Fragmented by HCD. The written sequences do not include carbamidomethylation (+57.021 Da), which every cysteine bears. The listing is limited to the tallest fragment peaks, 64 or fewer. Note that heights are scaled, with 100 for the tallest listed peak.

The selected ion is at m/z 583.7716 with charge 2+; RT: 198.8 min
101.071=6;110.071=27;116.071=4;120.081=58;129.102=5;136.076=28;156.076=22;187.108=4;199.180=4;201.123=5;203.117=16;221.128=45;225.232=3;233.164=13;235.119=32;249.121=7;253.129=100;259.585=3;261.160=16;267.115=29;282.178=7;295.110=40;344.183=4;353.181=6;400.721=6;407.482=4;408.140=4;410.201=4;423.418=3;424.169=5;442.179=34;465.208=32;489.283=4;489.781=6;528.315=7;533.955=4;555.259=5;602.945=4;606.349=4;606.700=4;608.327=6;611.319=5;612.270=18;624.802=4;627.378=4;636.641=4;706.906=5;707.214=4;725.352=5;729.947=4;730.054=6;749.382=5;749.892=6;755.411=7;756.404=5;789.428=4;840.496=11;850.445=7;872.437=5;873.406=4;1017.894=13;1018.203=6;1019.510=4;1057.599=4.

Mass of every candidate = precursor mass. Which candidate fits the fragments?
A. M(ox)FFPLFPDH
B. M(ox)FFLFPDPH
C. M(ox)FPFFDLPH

(B)
Count of matched b and y ions: 6 for A, 10 for B and 5 for C.

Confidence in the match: near certain, 99%
What each peak is:
m/z 156.076: y1
m/z 253.129: y2
m/z 465.208: y4
m/z 612.270: y5
m/z 725.352: y6
m/z 872.437: y7
m/z 1019.510: y8
m/z 295.110: b2
m/z 442.179: b3
m/z 555.259: b4
m/z 235.119: y2-H2O
m/z 424.169: b3-H2O
m/z 267.115: a2
m/z 233.164: int(FL-CO)
m/z 261.160: int(FL)
m/z 110.071: Imm-H
m/z 120.081: Imm-F